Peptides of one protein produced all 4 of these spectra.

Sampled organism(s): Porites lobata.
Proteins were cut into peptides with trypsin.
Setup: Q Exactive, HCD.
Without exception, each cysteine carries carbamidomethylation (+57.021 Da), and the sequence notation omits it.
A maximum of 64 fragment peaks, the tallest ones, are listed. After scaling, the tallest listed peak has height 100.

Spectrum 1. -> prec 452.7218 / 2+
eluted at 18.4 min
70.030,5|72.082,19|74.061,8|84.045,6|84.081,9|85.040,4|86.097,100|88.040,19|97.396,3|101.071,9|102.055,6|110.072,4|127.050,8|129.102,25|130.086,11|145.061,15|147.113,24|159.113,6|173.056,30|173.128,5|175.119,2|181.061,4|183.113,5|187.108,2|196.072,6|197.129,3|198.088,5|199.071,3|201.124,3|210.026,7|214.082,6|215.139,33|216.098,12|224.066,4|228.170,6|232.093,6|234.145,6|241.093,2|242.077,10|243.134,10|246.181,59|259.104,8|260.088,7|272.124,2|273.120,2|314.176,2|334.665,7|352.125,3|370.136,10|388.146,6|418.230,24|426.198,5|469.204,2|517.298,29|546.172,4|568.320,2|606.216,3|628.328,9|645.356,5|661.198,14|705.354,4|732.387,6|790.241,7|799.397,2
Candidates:
1. DGSQVGDVK (99%)
Fragment matches:
mz,ion
246.181,y2
173.056,b2
517.298,y5
129.102,y1-H2O
147.113,y1
418.230,y4
88.040,a1
72.082,imm V
145.061,a2
216.098,int. SQ
130.086,y1-NH3
370.136,b4-H2O
242.077,b3-H2O
101.071,imm Q
84.081,imm K-NH3
628.328,y6-NH3
260.088,b3
232.093,a3
732.387,y7
84.045,imm Q-NH3
228.170,y2-H2O
388.146,b4
645.356,y6
198.088,int. SQ-H2O
272.124,int. VGD
314.176,y6-H2O++
469.204,b5-H2O
273.120,int. GSQ

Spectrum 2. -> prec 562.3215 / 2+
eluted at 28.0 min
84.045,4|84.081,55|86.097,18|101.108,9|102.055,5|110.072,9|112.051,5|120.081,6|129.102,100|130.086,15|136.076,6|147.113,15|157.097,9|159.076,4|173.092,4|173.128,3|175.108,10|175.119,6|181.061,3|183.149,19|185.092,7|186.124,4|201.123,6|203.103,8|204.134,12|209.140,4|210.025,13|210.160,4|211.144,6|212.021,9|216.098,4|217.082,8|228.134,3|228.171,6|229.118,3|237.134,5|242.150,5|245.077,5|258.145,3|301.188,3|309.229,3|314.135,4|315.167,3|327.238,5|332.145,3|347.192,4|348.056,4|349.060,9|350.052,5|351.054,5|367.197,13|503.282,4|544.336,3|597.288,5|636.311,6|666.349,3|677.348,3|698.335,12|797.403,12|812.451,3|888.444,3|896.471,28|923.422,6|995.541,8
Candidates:
1. KVVVTTEYGK (99%)
Fragment matches:
mz,ion
129.102,y1-H2O
84.081,imm K-NH3
896.471,y8
130.086,y1-NH3
147.113,y1
367.197,y3
698.335,y6
204.134,y2
797.403,y7
101.108,a1
995.541,y9
228.171,b2
136.076,imm Y
211.144,b2-NH3
102.055,imm E
597.288,y5
327.238,b3
84.045,imm E-H2O
186.124,y2-H2O
314.135,int. TTE-H2O
210.160,b2-H2O
309.229,b3-H2O
332.145,int. TTE

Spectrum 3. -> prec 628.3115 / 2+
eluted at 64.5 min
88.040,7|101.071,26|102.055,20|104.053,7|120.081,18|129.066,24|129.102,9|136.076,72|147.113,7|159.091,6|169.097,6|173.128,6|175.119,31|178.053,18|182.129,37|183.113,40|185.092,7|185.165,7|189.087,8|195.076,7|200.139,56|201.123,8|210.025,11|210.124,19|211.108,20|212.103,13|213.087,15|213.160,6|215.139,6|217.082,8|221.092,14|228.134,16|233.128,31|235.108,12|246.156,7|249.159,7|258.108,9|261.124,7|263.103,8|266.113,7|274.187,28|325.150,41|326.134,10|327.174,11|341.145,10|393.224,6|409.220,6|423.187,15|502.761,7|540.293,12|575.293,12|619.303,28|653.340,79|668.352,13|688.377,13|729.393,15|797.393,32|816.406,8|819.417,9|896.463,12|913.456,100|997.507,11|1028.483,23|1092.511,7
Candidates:
1. QVDPYPFFSR (99%)
Fragment matches:
mz,ion
913.456,y7
653.340,y5
136.076,imm Y
200.139,a2
325.150,b3-H2O
175.119,y1
233.128,int. PY-CO
619.303,p-H2O++
101.071,a1
1028.483,y8
211.108,b2-NH3
210.124,b2-H2O
120.081,imm F
228.134,b2
213.087,int. DP
423.187,b4-NH3
235.108,int. FS
327.174,y5++
326.134,b3-NH3
816.406,y6
185.092,int. DP-CO
261.124,int. PY
88.040,imm D
409.220,y3

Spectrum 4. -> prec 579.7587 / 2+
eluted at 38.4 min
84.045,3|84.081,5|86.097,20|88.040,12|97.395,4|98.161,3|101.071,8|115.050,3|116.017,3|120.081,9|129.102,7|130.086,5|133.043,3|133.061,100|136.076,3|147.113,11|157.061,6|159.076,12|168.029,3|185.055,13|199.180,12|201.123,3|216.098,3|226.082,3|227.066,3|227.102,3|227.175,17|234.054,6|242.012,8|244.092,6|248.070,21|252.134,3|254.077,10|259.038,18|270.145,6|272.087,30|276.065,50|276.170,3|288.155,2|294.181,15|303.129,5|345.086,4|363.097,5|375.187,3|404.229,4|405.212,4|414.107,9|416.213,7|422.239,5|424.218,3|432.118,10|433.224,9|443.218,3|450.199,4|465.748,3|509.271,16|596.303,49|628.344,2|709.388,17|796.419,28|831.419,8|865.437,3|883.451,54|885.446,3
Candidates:
1. DCSSISSQFK (99%)
Fragment matches:
mz,ion
883.451,y8
276.065,b2
596.303,y5
796.419,y7
248.070,a2
86.097,imm L/I
709.388,y6
509.271,y4
294.181,y2
88.040,a1
147.113,y1
432.118,b4-H2O
120.081,imm F
433.224,y8-H2O++
101.071,imm Q
416.213,int. ISSQ
129.102,y1-H2O
270.145,int. SSI-H2O
130.086,y1-NH3
363.097,b3
422.239,y3
303.129,int. SSQ
84.081,imm K-NH3
345.086,b3-H2O
405.212,y3-NH3
404.229,y3-H2O
450.199,int. SSQF
865.437,y8-H2O
216.098,int. SQ
201.123,int. SI
133.043,imm C(cam)
84.045,imm Q-NH3
375.187,int. SSIS
276.170,y2-H2O
288.155,int. SSI

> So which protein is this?
Uncharacterized protein (PLOB_00033580, A0ABN8NZN7).